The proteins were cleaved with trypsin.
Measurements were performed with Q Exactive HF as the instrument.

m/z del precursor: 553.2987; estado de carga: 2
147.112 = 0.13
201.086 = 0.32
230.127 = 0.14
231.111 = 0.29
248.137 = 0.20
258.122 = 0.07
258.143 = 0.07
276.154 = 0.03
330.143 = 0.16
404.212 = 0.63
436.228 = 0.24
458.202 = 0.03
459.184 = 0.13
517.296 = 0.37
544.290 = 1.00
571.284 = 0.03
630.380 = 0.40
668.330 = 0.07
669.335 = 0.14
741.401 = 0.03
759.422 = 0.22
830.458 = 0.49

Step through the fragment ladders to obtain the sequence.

The neutral mass calculated from the precursor m/z 553.2987 and charge 2+ is 1104.583 Da.

Starting from water plus a proton (19.018), the y series reads from the C-terminus:
y1 147.112: +128.094 = K
y2 276.154: +129.042 = E
y(n) 404.212: +128.058 = a gap that may be Q, or A + G (this step gives no order)
y(n) 517.296: +113.084 = L/I
y(n) 630.380: +113.084 = L/I
y(n) 759.422: +129.042 = E
y(n) 830.458: +71.036 = A
Last y ion to MH+: 275.13 = a gap that may be F + Q, or K + M(+15.99) (this step gives no order)

Reading, N- to C-terminus: {275.13}AELL{128.058}EK (unresolved stretches are given as masses). I and L are not distinguished.

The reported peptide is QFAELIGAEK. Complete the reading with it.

QF weighs 275.127, for the gap of 275.13.
GA weighs 128.059, for the gap of 128.058.
Its calculated mass is 1104.582 Da, and the precursor gives 1104.583.

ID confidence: very high
Annotated peaks: 147.112 y1, 201.086 int. AE, 248.137 a2, 258.122 b2-H2O, 258.143 y2-H2O, 276.154 y2, 330.143 b3-NH3, 404.212 y4, 458.202 b4-H2O, 459.184 b4-NH3, 517.296 y5, 544.290 parent-H2O^2, 571.284 b5-H2O, 630.380 y6, 759.422 y7, 830.458 y8